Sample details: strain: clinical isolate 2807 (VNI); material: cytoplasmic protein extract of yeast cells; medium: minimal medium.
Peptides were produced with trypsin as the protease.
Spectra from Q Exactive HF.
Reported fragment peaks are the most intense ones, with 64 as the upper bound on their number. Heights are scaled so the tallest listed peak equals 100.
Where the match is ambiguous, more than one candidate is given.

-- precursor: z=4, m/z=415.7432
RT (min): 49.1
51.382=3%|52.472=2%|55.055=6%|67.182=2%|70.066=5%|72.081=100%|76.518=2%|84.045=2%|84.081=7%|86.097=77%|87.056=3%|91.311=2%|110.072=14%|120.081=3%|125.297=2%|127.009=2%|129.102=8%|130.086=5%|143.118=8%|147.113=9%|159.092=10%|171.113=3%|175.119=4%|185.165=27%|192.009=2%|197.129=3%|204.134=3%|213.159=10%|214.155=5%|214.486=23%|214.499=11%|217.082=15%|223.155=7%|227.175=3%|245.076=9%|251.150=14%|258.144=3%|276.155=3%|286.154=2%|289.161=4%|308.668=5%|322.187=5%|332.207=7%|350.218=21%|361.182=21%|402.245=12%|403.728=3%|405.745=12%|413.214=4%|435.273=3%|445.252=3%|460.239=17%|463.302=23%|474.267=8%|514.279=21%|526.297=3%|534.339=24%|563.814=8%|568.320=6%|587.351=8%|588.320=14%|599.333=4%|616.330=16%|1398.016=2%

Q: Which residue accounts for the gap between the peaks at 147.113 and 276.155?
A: Delta = 129.042; match: glutamate (E) (residue mass 129.043).

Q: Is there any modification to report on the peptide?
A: The answer is no.

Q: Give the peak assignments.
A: y1+ = 147.113, y2+ = 276.155, y4+ = 460.239, y10++ = 514.279, y11++ = 563.814, y12++ = 599.333, b2+ = 251.150, b3+ = 350.218, b4+ = 463.302, b5+ = 534.339, y1-H2O+ = 129.102, y1-NH3+ = 130.086, y2-H2O+ = 258.144, b3-H2O+ = 332.207, a2+ = 223.155, AV-CO internal = 143.118, AV internal = 171.113, IV-CO internal = 185.165, VP internal = 197.129, IV internal = 213.159, SE internal = 217.082, immonium P = 70.066, immonium V = 72.081, immonium E-H2O = 84.045, immonium K-NH3 = 84.081, immonium L/I = 86.097, immonium H = 110.072

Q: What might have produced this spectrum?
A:
1. HIVIAVGGRPTVPSEK (confidence 99%)